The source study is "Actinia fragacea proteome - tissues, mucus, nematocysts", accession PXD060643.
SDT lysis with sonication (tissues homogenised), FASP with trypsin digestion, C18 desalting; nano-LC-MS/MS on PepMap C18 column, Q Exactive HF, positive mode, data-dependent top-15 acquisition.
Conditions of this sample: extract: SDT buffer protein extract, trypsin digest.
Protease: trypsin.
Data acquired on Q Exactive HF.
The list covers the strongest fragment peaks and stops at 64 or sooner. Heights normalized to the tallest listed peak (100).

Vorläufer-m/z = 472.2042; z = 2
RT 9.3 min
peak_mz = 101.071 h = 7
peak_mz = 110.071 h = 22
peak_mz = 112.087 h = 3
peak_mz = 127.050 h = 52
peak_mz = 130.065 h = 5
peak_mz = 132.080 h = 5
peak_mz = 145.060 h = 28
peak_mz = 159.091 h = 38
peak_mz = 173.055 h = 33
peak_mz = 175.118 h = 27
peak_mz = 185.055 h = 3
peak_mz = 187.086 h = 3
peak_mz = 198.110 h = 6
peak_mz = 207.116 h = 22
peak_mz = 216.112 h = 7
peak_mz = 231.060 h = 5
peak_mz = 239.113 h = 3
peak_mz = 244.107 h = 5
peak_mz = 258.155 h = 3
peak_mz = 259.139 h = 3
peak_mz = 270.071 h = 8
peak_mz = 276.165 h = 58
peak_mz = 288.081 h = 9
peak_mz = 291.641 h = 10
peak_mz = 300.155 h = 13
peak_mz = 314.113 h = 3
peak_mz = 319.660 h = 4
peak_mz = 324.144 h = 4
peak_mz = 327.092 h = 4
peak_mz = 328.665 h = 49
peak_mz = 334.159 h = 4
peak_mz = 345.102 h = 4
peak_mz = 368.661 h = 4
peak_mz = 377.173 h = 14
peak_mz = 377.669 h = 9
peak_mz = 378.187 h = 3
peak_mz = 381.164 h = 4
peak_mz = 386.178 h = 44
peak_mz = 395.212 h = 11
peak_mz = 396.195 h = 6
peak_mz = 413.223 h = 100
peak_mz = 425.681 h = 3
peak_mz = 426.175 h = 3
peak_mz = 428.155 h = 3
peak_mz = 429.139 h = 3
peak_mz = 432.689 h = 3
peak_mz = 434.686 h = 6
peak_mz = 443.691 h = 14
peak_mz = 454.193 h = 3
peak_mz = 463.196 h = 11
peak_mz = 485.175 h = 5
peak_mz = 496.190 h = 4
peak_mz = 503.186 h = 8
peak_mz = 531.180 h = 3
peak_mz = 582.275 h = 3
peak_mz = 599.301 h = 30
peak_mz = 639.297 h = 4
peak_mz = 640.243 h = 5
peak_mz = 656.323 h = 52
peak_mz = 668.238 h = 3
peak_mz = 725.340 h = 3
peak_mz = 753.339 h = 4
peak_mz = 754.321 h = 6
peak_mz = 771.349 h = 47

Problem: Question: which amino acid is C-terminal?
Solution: That is arginine (R).

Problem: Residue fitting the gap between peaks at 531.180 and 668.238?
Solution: Gap 137.058: histidine (H), residue mass 137.059.

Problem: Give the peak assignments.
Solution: 175.118 y1; 276.165 y2; 413.223 y3; 599.301 y4; 300.155 y4++; 656.323 y5; 328.665 y5++; 771.349 y6; 386.178 y6++; 443.691 y7++; 173.055 b2; 288.081 b3; 345.102 b4; 531.180 b5; 668.238 b6; 258.155 y2-H2O; 259.139 y2-NH3; 395.212 y3-H2O; 396.195 y3-NH3; 582.275 y4-NH3; 291.641 y4-NH3++; 639.297 y5-NH3; 319.660 y5-H2O++; 753.339 y6-H2O; 754.321 y6-NH3; 377.173 y6-H2O++; 377.669 y6-NH3++; 434.686 y7-H2O++; 270.071 b3-H2O; 327.092 b4-H2O; 145.060 a2; 503.186 a5; 640.243 a6; 463.196 precursor-H2O++; 216.112 internal-GW-CO; 231.060 internal-DN(deam); 239.113 internal-HT; 244.107 internal-GW; 324.144 internal-WH; 381.164 internal-GWH; 496.190 internal-N(deam)GWH; 110.071 imm(H); 112.087 imm(R-NH3); 159.091 imm(W)

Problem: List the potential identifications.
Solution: GDN(deam)GWHTR (secure, 99%)

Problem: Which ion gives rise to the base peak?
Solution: m/z: 413.223 | Ion: y3 | Description: the last 3 residues (HTR), charge 1+

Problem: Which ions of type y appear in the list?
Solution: y1, y2, y3, y4, y5, y6 and y7.